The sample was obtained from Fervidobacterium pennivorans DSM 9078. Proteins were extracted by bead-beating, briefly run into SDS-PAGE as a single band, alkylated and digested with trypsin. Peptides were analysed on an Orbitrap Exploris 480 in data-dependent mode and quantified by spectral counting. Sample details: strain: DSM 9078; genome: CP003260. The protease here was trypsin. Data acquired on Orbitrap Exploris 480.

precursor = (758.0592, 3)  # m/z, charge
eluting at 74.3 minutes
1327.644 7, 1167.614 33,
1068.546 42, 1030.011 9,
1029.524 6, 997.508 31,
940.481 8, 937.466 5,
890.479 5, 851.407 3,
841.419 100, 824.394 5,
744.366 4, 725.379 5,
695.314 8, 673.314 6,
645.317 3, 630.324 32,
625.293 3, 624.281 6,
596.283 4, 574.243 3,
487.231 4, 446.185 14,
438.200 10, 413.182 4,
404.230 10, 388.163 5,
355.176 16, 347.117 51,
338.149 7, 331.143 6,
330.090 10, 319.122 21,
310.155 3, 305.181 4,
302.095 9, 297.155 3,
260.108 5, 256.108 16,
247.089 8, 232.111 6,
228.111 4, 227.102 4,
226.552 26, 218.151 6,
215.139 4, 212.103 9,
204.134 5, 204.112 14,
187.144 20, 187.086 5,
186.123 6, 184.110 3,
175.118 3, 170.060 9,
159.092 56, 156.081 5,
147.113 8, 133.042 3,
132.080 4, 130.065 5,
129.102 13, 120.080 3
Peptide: TLGKEFDRQDLMIFSSVTGK, probability 90%
Mods: none; Formula: C100H162N26O32S; Precursor error: -0.5 ppm; Intensity explained: 10%; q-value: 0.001; Protein match: Diguanylate cyclase (GGDEF) domain-containing protein (Ferpe_0785, H9UBK9); Protein positions: 376-395; Measured neutral mass: 2271.156 Da
Peak labels: 187.144 [a2], 129.102 [y1-H2O], 147.113 [y1], 1029.524 [y18²⁺], 186.123 [y2-H2O], 204.134 [y2], 725.379 [y7], 305.181 [y3], 215.139 [b2], 120.080 [immonium F]
Probably co-isolated: WC(cam)VAGVPNPEWAK [z=2] - 218.151 [y2], 347.117 [b2], 404.230 [y3], 446.185 [b3], 574.243 [b5], 630.324 [y5], 673.314 [b6], 744.366 [y6], 841.419 [y7], 997.508 [y9], 1068.546 [y10], 1167.614 [y11], 1327.644 [y12]